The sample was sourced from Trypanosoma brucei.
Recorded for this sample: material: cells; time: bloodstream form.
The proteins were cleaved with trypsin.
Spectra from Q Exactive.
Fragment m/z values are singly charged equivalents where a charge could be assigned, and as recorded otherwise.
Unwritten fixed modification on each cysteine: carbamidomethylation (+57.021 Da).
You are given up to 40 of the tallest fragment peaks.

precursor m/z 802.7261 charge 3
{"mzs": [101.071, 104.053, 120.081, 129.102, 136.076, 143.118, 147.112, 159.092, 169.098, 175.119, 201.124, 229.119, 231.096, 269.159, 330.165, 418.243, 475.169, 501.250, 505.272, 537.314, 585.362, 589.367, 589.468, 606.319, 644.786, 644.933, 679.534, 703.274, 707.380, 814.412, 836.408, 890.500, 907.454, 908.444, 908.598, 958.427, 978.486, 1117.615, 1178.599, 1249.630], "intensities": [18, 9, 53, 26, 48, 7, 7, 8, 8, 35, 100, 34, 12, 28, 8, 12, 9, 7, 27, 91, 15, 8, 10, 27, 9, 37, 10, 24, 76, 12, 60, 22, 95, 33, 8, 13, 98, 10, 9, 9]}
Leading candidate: DITDEEIAAAQASLAAETTSSGVR, 0.99
Modified residues: none
Mass error: +0.3 ppm
From protein: Nucleosome assembly protein-like protein (Tb09.160.4240, Q38EY2)
Neutral mass: 2405.156 Da
Residues the ladder does not order: D1-I2, D4-E6, I7-A9, A10-Q11, S13-L14, S21-V23
Peak assignments: {"immonium Q": 101.071, "y1+": 175.119, "a2+": 201.124, "b2+": 229.119, "int(ET)": 231.096, "b3+": 330.165, "y4+": 418.243, "int(TDEE)": 475.169, "y5+": 505.272, "y6+": 606.319, "b6+": 703.274, "y7+": 707.380, "y8+": 836.408, "y9+": 907.454, "y19-NH3++": 908.444, "b9+": 958.427, "y10+": 978.486, "y12+": 1178.599, "y13+": 1249.630}